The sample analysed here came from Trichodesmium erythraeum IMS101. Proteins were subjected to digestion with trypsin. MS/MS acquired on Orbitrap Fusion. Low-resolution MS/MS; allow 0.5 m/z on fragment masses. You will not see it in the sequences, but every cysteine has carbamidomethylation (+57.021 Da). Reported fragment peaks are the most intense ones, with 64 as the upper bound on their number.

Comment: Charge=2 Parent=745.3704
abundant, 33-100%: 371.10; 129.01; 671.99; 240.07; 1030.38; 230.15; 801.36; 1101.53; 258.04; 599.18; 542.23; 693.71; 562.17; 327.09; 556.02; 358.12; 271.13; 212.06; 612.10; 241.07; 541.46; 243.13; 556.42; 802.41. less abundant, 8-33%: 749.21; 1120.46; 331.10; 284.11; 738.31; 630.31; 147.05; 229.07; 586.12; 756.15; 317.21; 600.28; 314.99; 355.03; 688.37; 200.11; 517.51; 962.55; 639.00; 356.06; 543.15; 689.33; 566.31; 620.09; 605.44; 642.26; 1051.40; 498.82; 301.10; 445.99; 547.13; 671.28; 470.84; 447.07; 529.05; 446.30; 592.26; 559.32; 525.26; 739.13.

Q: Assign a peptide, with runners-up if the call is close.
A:
1. EQMATQINQDLAK [high]

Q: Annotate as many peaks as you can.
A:
129.01: y1-H2O
147.05: y1
200.11: y2-H2O
230.15: a2
240.07: b2-H2O
258.04: b2
331.10: y3
371.10: b3-H2O
446.30: y4
671.28: y6-NH3 or b6-H2O
688.37: y6
801.36: y7
1030.38: y9
1101.53: y10

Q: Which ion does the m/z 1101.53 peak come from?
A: m/z 1101.53 corresponds to y10, i.e. the last 10 residues (ATQINQDLAK), charge 1+.

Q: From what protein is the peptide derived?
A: Extracellular solute-binding protein, family 5 (Tery_4719, Q10VP2), residues 430 to 442.

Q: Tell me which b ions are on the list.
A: b2.

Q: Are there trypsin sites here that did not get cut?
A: Missed cleavages: none.